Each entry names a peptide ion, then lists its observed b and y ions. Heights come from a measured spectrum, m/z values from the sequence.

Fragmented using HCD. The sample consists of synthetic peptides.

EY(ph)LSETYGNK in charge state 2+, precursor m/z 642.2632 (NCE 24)
147.113 80 y1
261.156 90 y2
318.177 649 y3
373.080 290 b2
481.241 559 y4
486.164 130 b3
573.196 40 b4
577.742 10 y9++
582.288 839 y5
702.238 30 b5
711.331 460 y6
798.363 999 y7
803.286 20 b6
911.447 609 y8
1023.371 20 b8
1137.414 10 b9
1154.477 40 y9

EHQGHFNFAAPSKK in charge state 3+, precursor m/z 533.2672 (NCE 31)
147.113 519 y1
230.150 80 y4++
267.109 480 b2
275.208 140 y2
295.128 110 b5++
301.187 40 y6++
362.240 70 y3
368.662 120 b6++
374.721 70 y7++
395.167 120 b3
425.683 440 b7++
431.743 40 y8++
452.189 30 b4
459.293 999 y4
499.217 370 b8++
505.277 150 y9++
530.330 659 y5
534.736 310 b9++
570.255 150 b10++
573.806 130 y10++
589.248 300 b5
601.367 749 y6
618.781 30 b11++
666.346 360 y12++
726.344 90 b13++
734.876 60 y13++
748.435 460 y7
850.359 120 b7
862.478 400 y8
997.427 30 b8
1009.547 120 y9
1068.465 60 b9
1139.502 110 b10
1323.587 30 b12

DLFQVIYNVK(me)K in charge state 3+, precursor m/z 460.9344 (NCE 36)
147.113 140 y1
229.118 350 b2
289.223 519 y2
333.203 90 y5++
376.187 20 b3
388.292 210 y3
389.745 100 y6++
502.335 390 y4
504.245 30 b4
665.398 999 y5
778.482 709 y6
877.551 639 y7
1005.609 30 y8

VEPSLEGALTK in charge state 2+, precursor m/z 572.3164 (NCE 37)
147.113 515 y1
229.118 999 b2
248.160 421 y2
326.171 172 b3
432.282 187 y4
458.261 578 y9++
489.303 500 y5
618.346 375 y6
731.430 453 y7
818.462 905 y8
915.515 687 y9

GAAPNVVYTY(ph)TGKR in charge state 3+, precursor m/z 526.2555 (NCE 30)
129.066 512 b2
175.119 115 y1
200.103 179 b3
231.145 38 y4++
303.214 26 y2
352.660 38 y5++
360.235 90 y3
403.184 154 y6++
461.283 192 y4
484.716 436 y7++
510.267 26 b6
534.250 346 y8++
583.784 205 y9++
640.805 307 y10++
689.332 718 y11++
704.313 218 y5
724.850 167 y12++
805.360 461 y6
968.424 999 y7
1067.492 500 y8
1166.561 128 y9
1280.604 51 y10

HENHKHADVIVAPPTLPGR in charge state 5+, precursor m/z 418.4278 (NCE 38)
165.100 180 y3++
175.119 410 y1
232.140 200 y2
267.109 220 b2
320.692 30 y6++
323.656 20 b5++
323.814 40 b8+++
329.193 999 y3
369.219 50 y7++
381.152 70 b3
392.186 30 b6++
427.704 100 b7++
442.277 170 y4
485.218 370 b8++
518.211 100 b4
534.752 549 b9++
543.325 130 y5
591.294 350 b10++
640.378 150 y6
640.828 90 b11++
646.306 70 b5
676.347 40 b12++
969.429 30 b8
1068.497 20 b9